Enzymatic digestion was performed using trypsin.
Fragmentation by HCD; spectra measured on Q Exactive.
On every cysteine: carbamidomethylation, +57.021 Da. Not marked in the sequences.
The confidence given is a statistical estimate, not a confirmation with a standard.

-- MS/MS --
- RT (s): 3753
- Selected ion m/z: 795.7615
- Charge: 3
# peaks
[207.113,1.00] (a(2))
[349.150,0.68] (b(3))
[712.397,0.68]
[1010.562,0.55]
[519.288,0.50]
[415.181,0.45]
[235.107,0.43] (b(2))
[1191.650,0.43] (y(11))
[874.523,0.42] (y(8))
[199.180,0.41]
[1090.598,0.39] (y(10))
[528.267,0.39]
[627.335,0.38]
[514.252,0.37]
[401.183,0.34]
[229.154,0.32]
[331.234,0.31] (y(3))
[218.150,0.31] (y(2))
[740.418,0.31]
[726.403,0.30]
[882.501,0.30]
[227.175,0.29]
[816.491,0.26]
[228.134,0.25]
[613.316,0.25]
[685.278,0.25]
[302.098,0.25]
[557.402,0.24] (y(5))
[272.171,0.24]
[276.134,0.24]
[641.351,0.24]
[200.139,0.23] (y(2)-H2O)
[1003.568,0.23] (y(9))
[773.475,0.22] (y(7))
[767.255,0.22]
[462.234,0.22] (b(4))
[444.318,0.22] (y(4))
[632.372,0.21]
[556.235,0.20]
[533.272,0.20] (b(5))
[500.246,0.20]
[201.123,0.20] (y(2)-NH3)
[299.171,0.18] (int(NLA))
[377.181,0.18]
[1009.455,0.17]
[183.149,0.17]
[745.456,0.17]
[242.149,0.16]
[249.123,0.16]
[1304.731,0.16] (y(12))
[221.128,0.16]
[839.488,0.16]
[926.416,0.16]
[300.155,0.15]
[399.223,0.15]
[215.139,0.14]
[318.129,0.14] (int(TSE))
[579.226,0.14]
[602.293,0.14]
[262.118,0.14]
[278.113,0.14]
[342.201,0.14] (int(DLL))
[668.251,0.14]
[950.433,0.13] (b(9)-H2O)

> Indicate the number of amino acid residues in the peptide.
Length: 22 residues.

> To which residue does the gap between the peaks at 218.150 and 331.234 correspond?
The residue matching the gap of 113.084 is leucine or isoleucine (L/I), residue mass 113.084.

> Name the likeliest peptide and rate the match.
SFNLAYNASILTSETTDLLLAK
Confidence: strong
Alternative assignments: n/a

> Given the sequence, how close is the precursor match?
From the calculated m/z, 795.7564, an error of +6.4 ppm follows.

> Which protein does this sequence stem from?
Large ribosomal subunit protein uL10 (rpl10, O27717, Methanothermobacter thermautotrophicus), residues 247 to 268.

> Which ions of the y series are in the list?
y2, y3, y4, y5, y7, y8, y9, y10, y11 and y12.

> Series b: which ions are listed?
b2, b3, b4 and b5.